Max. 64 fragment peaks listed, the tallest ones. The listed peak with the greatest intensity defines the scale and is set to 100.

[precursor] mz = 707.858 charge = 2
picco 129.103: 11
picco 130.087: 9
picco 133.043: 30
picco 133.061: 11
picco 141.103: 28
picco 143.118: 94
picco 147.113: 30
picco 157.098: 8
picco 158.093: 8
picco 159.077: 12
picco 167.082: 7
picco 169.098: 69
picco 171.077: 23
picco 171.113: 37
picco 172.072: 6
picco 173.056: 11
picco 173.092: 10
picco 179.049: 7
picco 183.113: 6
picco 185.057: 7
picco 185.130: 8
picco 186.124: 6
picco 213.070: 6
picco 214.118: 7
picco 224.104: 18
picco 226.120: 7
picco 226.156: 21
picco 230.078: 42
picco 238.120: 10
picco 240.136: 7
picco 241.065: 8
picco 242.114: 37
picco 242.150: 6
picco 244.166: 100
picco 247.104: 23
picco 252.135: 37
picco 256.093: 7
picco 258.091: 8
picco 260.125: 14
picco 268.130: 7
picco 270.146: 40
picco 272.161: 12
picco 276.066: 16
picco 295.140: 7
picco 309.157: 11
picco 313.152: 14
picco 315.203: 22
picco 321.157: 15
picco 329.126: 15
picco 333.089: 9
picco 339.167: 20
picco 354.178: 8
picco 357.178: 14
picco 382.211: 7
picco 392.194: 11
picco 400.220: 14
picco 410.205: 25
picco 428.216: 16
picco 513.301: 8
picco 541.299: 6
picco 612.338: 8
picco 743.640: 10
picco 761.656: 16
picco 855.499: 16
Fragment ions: 244.166 -> y2 | 143.118 -> a2 | 230.078 -> int GGD | 270.146 -> int PAT | 242.114 -> int ATS-H2O | 252.135 -> int PAT-H2O | 171.113 -> b2 | 147.113 -> y1 | 133.043 -> C(cam) immonium | 315.203 -> y3 | 226.156 -> y2-H2O | 428.216 -> int PATSA | 855.499 -> y9 | 329.126 -> int C[Carbamidomethyl]PA | 260.125 -> int ATS | 357.178 -> int PATS | 272.161 -> int SAL | 129.103 -> y1-H2O | 130.087 -> y1-NH3 | 333.089 -> int GDC[Carbamidomethyl] | 214.118 -> int VGG | 541.299 -> int PATSAL
Candidate peptides:
1. AVGGDC[Carbamidomethyl]PATSALAPK | 90%
Modifications: carbamidomethylation on C6 | Formula: C59H99N17O21S | Calculated monoisotopic mass: 1413.6922 Da | Bond coverage: 5 of 14 | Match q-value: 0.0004 | From protein: Large ribosomal subunit protein uL11 (MGAL_10B088256, A0A8B6CEW5) | Protein positions: 17-31 | Organism: Mytilus galloprovincialis | Neutral mass: 1413.701 Da

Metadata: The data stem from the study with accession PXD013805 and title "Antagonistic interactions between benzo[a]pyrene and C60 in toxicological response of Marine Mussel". Sample source (organism): Mytilus galloprovincialis. Marine mussels were exposed for 3 days to benzo[a]pyrene, fullerene (nC60) or mixtures of benzo[a]pyrene with 1 mg/L nC60, against a DMSO vehicle control, to study the interaction of the two contaminants. Label-free shotgun proteomics of digestive gland tissue (3 pooled mussels per replicate) was used alongside DNA damage biomarkers and chemical uptake measurements. Conditions of this sample: material: digestive gland. Protein digestion was performed with trypsin. The mass spectrometer used for acquisition was LTQ Orbitrap Velos.